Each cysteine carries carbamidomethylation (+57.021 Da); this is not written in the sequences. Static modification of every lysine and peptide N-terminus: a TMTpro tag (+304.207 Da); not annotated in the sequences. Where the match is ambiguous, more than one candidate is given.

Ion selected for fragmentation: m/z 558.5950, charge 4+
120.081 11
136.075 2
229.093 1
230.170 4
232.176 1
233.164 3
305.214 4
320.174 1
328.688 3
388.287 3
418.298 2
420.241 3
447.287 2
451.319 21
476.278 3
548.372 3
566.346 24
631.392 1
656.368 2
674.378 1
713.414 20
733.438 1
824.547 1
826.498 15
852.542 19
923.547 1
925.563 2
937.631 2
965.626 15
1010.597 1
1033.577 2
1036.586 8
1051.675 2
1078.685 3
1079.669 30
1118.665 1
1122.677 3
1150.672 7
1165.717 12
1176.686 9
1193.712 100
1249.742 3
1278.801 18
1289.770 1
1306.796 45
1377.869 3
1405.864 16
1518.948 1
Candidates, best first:
* DKLNNLVLFDK: 0.99
Modifications: only the fixed ones | Calculated monoisotopic mass: 2230.3507 Da | Mass error: +0.1 ppm | Cleavages seen: 10 of 10 | Protein's organism: Mus musculus
Peaks accounted for:
120.081 11 immonium F
136.075 2 unknown
229.093 1 int. NN
230.170 4 unknown
232.176 1 unknown
233.164 3 unknown
305.214 4 whole tag
320.174 1 unknown
328.688 3 unknown
388.287 3 unknown
418.298 2 unknown
420.241 3 b1
447.287 2 unknown
451.319 21 y1
476.278 3 unknown
548.372 3 unknown
566.346 24 y2
631.392 1 unknown
656.368 2 unknown
674.378 1 unknown
713.414 20 y3
733.438 1 unknown
824.547 1 a2
826.498 15 y4
852.542 19 b2
923.547 1 unknown
925.563 2 y5
937.631 2 a3
965.626 15 b3
1010.597 1 unknown
1033.577 2 unknown
1036.586 8 unknown
1051.675 2 a4
1078.685 3 unknown
1079.669 30 b4
1118.665 1 unknown
1122.677 3 unknown
1150.672 7 unknown
1165.717 12 a5
1176.686 9 b5-17
1193.712 100 b5
1249.742 3 unknown
1278.801 18 a6
1289.770 1 b6-17
1306.796 45 b6
1377.869 3 a7
1405.864 16 b7
1518.948 1 b8

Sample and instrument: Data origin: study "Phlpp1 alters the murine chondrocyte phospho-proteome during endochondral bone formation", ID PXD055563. In terms of species, the sample is from Mus musculus. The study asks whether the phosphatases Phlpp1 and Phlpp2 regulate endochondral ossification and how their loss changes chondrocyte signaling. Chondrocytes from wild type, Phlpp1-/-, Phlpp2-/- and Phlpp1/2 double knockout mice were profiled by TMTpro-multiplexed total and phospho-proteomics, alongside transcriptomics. The protein sample was treated with trypsin for digestion. Instrument of acquisition: Orbitrap Fusion Lumos.